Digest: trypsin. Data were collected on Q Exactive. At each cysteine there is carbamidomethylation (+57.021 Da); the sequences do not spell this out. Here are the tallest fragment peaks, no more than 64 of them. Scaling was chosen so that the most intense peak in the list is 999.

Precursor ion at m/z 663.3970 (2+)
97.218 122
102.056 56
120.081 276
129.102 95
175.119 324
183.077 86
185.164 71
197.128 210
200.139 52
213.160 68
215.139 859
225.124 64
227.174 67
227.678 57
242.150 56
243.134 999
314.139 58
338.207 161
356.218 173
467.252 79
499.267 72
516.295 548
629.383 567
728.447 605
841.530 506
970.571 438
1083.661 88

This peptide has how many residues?
It contains 11 residues.

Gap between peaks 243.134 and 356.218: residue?
The spacing of 113.084 matches leucine or isoleucine (L/I), whose residue mass is 113.084.

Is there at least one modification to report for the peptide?
Nope.

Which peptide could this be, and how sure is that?
ELLELVLPMLR, high

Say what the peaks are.
a1 102.056, y1 175.119, int(LV-CO) 185.164, int(LV) 213.160, a2 215.139, b2-H2O 225.124, int(LL) 227.174, b2 243.134, b3-H2O 338.207, b3 356.218, b4-H2O 467.252, y4-NH3 499.267, y4 516.295, y5 629.383, y6 728.447, y7 841.530, y8 970.571, y9 1083.661